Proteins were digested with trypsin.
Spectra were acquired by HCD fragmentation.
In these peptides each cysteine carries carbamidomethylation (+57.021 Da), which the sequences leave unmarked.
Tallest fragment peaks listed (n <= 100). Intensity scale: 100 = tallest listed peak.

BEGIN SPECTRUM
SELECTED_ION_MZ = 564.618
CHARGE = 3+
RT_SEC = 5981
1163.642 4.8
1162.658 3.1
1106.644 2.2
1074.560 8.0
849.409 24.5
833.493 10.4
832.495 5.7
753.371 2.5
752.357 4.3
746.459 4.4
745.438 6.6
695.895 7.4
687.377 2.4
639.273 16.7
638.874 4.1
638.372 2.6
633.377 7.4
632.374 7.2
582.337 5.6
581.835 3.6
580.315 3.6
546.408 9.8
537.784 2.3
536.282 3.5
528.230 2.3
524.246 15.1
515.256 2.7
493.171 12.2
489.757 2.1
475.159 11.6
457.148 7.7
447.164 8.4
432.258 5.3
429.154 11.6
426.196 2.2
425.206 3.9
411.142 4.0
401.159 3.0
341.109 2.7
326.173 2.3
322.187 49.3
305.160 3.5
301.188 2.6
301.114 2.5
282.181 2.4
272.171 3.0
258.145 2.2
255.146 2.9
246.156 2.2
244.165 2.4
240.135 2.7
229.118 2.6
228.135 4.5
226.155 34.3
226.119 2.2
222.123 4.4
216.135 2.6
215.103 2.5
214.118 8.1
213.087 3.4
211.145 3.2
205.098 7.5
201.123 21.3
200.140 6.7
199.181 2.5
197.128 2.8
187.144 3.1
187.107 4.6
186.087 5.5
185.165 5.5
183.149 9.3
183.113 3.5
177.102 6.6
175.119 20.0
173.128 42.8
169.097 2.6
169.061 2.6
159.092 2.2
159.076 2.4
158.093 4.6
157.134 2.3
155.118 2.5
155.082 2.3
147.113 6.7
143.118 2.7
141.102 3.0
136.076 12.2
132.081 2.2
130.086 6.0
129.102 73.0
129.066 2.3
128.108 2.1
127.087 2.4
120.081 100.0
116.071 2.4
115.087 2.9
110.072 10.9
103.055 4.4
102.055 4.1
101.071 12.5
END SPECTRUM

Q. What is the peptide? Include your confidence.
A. FGQGDLPKPIN(deam)SDFR
Confidence in the match: 99%
Other possibilities: none close

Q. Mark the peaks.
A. 120.081 -> immonium F, 322.187 -> y2, 849.409 -> y7, 175.119 -> y1, 639.273 -> y5, 524.246 -> y4, 101.071 -> immonium Q, 1074.560 -> y9, 205.098 -> b2, 177.102 -> a2, 158.093 -> y1-NH3, 752.357 -> y6, 425.206 -> y7 2+, 305.160 -> a3, 301.114 -> internal-QGD, 537.784 -> y9 2+, 528.230 -> internal-PIN(deam)SD, 326.173 -> internal-DLP

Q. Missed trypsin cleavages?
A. None present.